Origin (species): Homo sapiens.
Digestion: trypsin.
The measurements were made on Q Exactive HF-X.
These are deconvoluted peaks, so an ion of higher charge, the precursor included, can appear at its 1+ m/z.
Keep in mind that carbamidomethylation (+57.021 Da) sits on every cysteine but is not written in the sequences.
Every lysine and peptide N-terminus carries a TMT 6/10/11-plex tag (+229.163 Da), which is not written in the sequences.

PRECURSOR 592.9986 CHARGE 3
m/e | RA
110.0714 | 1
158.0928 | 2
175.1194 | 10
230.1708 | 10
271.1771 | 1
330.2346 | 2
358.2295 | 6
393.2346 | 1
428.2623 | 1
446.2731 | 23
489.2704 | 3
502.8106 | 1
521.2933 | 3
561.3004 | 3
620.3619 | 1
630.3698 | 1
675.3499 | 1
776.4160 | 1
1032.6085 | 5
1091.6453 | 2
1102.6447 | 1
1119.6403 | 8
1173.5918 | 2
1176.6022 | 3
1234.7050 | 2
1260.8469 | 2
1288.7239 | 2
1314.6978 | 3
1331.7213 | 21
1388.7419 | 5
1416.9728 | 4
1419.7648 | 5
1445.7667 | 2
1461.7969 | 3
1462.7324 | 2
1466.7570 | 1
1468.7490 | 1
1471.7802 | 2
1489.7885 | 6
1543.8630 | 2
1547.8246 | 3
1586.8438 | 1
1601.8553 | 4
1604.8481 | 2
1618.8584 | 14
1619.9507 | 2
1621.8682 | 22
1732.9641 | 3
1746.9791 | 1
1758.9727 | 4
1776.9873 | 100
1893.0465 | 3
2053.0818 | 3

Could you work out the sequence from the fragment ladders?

In neutral form, the 3+ precursor at m/z 592.9986 has a mass of 1775.974 Da.

y series (read from the C-terminus; start 19.018, water plus a proton):
y1 175.1194: +156.1016 = R
y? 446.2731: +271.1537 = an unresolved gap
y? 561.3004: +115.0273 = perhaps D
y? 1102.6447: +541.3443 = an unresolved gap
y? 1288.7239: +186.0792 = W
y? 1419.7648: +131.0409 = M
From the last y ion to the whole peptide (MH+): 357.22 = Q with the terminal +229.16

b ions: N-terminus first, starting mass one proton (1.007):
b1 358.2295: +357.2222 = Q with the terminal +229.16
b2 489.2704: +131.0409 = M
b3 675.3499: +186.0795 = W
b4 1032.6085: +357.2586 = K(+229.16)
b5 1119.6403: +87.0318 = S
b7 1331.7213: +212.0810 = a gap, perhaps D + P
b8 1388.7419: +57.0206 = G
b9 1489.7885: +101.0466 = T
Remainder from the last b ion to MH+ minus water: 269.18 = a gap, perhaps L/I + R

Given the precursor mass, the b ion at 1119.6403 and the y ion at 561.3004 break bonds that are 97.05 apart: P
Given the precursor mass, the b ion at 1489.7885 and the y ion at 175.1194 break bonds that are 113.08 apart: L/I

The steps fix QMWKSP{115.0273}GTLR, where a mass stands for residues that they leave open. L stands for leucine or isoleucine, which have the same mass.

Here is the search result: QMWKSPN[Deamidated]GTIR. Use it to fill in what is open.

The gap of 115.0273 is N[Deamidated], calculated 115.027.
The peptide's calculated mass is 1775.976 Da.

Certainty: confident
Ion assignments:
y1-NH3 158.09
y1 175.12
cleaved tag 230.17
y2-NH3 271.18
a1 330.23
b1 358.23
y4-H2O 428.26
y4 446.27
b2 489.27
y5 561.30
b3 675.35
b4 1032.61
a5 1091.65
y8 1102.64
b5 1119.64
y9 1288.72
b7-NH3 1314.70
b7 1331.72
b8 1388.74
y10 1419.76
a9 1461.80
b9-H2O 1471.78
b9 1489.79
prec 1776.99